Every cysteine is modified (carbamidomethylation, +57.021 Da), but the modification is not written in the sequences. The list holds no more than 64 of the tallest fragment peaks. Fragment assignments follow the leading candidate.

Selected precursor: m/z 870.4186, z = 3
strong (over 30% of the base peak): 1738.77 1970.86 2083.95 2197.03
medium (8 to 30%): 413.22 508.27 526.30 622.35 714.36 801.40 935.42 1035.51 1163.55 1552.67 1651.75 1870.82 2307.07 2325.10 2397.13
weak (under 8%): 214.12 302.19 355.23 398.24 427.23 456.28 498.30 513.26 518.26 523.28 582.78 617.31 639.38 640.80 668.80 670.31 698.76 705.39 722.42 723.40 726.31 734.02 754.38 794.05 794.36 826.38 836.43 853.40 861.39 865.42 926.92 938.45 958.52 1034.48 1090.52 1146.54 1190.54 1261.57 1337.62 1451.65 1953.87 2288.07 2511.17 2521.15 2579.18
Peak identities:
  617.31 y5
  714.36 y6 +P
  801.40 y7 +S
  938.45 y8 +H
  1035.51 y9 +P
  518.26 y9^2+
  582.78 y10^2+ +E
  668.80 y12^2+ +GD
  1451.65 y13 +D
  726.31 y13^2+
  1552.67 y14 +T
  1651.75 y15 +V
  826.38 y15^2+
  1738.77 y16 +S
  935.42 y17^2+ +M
  1970.86 y18 +T
  2083.95 y19 +L
  2197.03 y20 +I
  2325.10 y21 +Q
  214.12 b2 +VN
  413.22 b4 +AQ
  526.30 b5 +I
  639.38 b6 +L
  958.52 b9 +TMS
  1146.54 y10-H2O
  1261.57 y11-H2O
  861.39 y16-NH3^2+
  926.92 y17-NH3^2+
  1953.87 y18-NH3
  1090.52 y20-NH3^2+
  2307.07 y21-H2O
  622.35 b6-NH3
  722.42 b7-H2O
  723.40 b7-NH3
  498.30 a5
  355.23 int QIL
  427.23 int NAQI
  456.28 int QILT
Top candidate: VNAQILTMSVTDGDEPHSPAWNAR (almost certain, 99%)
Formula: C111H173N33O38S
Theoretical neutral mass: 2608.2340 Da
Error: -0.0 ppm
Cleavages seen: 17 of 23
Source protein: Cadherin domain-containing protein (A0A8C9Z9I4)
Order taken from the database: V1-N2, G13-D14, A20-R24

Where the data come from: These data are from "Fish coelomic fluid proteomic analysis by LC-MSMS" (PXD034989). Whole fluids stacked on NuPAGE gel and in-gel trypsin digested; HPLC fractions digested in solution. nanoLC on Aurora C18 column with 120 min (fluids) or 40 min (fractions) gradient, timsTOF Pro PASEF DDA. Protease: trypsin. Analysis was carried out on timsTOF Pro.